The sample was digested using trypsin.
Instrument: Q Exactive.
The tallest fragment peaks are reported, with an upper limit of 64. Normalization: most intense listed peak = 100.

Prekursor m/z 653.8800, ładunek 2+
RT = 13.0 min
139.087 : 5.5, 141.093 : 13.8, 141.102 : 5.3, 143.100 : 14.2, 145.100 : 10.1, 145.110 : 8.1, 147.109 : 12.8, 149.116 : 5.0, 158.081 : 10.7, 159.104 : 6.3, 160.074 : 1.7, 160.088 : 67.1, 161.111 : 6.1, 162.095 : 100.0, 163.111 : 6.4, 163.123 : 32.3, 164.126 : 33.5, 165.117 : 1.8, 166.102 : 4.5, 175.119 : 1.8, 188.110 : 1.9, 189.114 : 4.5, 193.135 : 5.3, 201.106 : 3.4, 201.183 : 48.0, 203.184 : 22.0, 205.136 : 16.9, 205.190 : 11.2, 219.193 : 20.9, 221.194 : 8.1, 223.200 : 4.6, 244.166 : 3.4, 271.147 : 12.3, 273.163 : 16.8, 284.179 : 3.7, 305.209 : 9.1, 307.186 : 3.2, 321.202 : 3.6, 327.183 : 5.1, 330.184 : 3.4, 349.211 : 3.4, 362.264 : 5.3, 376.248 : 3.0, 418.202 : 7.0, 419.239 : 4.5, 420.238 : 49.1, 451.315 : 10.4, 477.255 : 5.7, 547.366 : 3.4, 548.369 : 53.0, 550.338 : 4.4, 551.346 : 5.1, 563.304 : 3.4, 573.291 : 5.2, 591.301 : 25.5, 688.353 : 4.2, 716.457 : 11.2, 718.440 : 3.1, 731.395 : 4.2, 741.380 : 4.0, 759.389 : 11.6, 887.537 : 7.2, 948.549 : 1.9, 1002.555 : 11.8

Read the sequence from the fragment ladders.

The precursor ion (m/z 653.8800, charge 2+) has a neutral mass of 1305.745 Da.

Stepping through the y ions from the C-terminus, beginning from water plus a proton (19.018):
y1 451.315: +432.297 = K(+304.21)
y2 548.369: +97.054 = P
y4 716.457: +168.088 = a gap, perhaps A + P
Gap from the last y ion to MH+: 590.30 = an unassigned stretch

In the b series, reading runs from the N-terminus and begins at a proton (1.007):
b1 420.238: +419.231 = possibly D, after taking off the terminal +304.21
b2 477.255: +57.017 = G
b3 591.301: +114.046 = N
b4 688.353: +97.052 = P
b5 759.389: +71.036 = A
(MH+ - H2O) less the final b ion: 529.35 = a gap, perhaps K(+304.21) + P

So far the sequence reads <gap 419.231>GNPAPK(+304.21), with masses in place of the unread parts.

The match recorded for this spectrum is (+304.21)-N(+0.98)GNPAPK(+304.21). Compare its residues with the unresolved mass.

419.231: (+304.21)-N(+0.98), 419.232 by calculation
The whole peptide comes to 1305.750 Da, against 1305.745 measured.

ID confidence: firm
Ions assigned: 305.21 [whole tag], 420.24 [b1], 451.32 [y1], 477.26 [b2], 548.37 [y2], 563.30 [a3], 573.29 [b3-H2O], 591.30 [b3], 688.35 [b4], 716.46 [y4], 731.40 [a5], 741.38 [b5-H2O], 759.39 [b5]